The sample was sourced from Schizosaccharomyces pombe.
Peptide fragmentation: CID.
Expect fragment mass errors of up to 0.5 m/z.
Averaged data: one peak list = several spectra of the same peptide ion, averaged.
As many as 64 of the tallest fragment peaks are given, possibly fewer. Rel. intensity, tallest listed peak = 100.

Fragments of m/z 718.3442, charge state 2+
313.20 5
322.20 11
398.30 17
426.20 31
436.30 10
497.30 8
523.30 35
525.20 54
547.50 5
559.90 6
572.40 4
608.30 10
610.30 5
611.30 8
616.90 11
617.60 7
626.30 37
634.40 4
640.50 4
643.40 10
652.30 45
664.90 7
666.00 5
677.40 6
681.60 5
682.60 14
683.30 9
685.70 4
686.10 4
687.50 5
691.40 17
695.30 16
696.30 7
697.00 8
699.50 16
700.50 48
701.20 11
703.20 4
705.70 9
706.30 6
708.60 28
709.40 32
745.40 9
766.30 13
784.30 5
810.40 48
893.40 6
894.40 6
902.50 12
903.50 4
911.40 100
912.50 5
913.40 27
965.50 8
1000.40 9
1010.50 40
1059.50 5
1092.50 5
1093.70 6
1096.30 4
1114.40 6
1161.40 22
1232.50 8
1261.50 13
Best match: Q[Gln->pyro-Glu]GSGIVTSAESNFR - 99%
Mods: cyclisation to pyroglutamate on Q1 | Monoisotopic mass: 1434.6739 Da | Bonds covered: 9 of 13 | Source protein: Putative phosphoserine aminotransferase (SPAC1F12.07, Q10349) | Taxon: Schizosaccharomyces pombe | Order not fixed by the main ion series: Q1-G4, S8-A9
Fragment ions:
313.20	b4
322.20	y2
426.20	b5
436.30	y3
497.30	a6
523.30	y4
525.20	b6
608.30	b7-H2O
626.30	b7
652.30	y5
695.30	b8-H2O
706.30	y6-NH3
709.40	p-H2O++
766.30	b9-H2O
784.30	b9
810.40	y7
893.40	y8-H2O
894.40	y8-NH3
911.40	y8
912.50	y8 13C
913.40	b10
1000.40	b11
1010.50	y9
1114.40	b12
1261.50	b13